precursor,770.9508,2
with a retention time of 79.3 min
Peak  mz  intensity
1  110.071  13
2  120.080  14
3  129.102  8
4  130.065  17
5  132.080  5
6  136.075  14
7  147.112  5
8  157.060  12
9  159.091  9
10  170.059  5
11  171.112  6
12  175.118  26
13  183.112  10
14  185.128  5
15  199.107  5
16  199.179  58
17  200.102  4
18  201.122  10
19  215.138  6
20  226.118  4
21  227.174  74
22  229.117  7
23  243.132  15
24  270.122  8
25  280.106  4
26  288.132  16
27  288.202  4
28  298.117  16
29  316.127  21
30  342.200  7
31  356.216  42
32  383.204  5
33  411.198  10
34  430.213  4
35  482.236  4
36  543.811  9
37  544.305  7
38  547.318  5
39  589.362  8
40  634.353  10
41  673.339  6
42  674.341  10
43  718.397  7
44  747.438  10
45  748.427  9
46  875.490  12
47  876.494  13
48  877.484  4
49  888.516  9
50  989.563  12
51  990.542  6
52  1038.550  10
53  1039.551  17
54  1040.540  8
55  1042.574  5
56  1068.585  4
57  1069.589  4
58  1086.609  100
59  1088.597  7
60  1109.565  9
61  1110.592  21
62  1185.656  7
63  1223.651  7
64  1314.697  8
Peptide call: ILEVPTGLEVTTLR
Estimated probability: 0.99
Modifications: none
Calculated monoisotopic mass: 1539.8872 Da
Error: -0.1 ppm
Bond coverage: 9 of 13
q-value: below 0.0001
Organism: Nitrospira moscoviensis
Precursor neutral mass: 1539.887 Da
What each peak is:
y10+: 1086.609
b2+: 227.174
a2+: 199.179
b3+: 356.216
y1+: 175.118
int(LE): 243.132
y9+: 989.563
int(VT): 201.122
int(VT-H2O): 183.112
y10++: 543.811
y8+: 888.516
y5+: 589.362
int(EV): 229.117
int(LEV): 342.200
y6+: 718.397
int(GL): 171.112
int(TL): 215.138
int(PT): 199.107
y10-NH3+: 1069.589
y10-H2O+: 1068.585
y2+: 288.202
Likely co-fragmented peptide: EWIAYQLSSATLR, 2+, precursor 769.40. Ions: b2+ 316.127, y5+ 547.318, y6+ 634.353, y8+ 875.490, y9+ 1038.550

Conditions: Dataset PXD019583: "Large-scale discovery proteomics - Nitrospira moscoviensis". Origin (species): Nitrospira moscoviensis. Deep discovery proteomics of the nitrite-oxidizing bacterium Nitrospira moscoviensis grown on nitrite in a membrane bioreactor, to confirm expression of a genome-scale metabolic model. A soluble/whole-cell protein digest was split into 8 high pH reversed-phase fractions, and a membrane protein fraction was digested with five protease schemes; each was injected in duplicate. Protease used: trypsin. The peptides were measured on Q Exactive.